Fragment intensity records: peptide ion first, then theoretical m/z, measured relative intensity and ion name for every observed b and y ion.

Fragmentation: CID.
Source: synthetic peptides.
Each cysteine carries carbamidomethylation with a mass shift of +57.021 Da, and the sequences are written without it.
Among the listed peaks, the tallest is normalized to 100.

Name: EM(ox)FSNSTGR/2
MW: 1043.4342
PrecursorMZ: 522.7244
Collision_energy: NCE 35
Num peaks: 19
175.119 13 y1
232.140 46 y2
267.635 2 y5^2+
277.085 13 b2
311.151 1 y6^2+
333.188 67 y3
384.685 44 y7^2+
420.220 97 y4
424.154 8 b3
458.203 14 y8^2+
511.186 22 b4
534.263 80 y5
621.295 77 y6
625.229 6 b5
712.261 4 b6
768.363 100 y7
813.308 2 b7
870.330 3 b8
915.399 6 y8

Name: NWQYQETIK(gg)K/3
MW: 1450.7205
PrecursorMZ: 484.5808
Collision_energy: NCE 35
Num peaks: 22
147.113 8 y1
195.129 2 y2^2+
251.671 6 y3^2+
301.130 46 b2
302.195 24 y4^2+
366.716 11 y5^2+
389.251 66 y2
429.188 32 b3
430.745 26 y6^2+
502.335 75 y3
512.277 60 y7^2+
576.306 72 y8^2+
592.251 39 b4
603.382 100 y4
653.315 18 b9^2+
669.346 81 y9^2+
720.310 20 b5
732.425 57 y5
849.353 15 b6
860.484 2 y6
950.400 5 b7
1063.484 1 b8

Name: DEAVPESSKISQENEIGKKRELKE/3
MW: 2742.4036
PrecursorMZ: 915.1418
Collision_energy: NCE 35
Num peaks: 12
316.114 16 b3
415.182 5 b4
728.310 8 b7
900.994 3 y15^2+
987.595 3 y8
1008.558 5 y17^2+
1052.074 11 y18^2+
1100.679 5 y9
1116.595 5 y19^2+
1165.122 100 y20^2+
1214.656 5 y21^2+
1250.174 5 y22^2+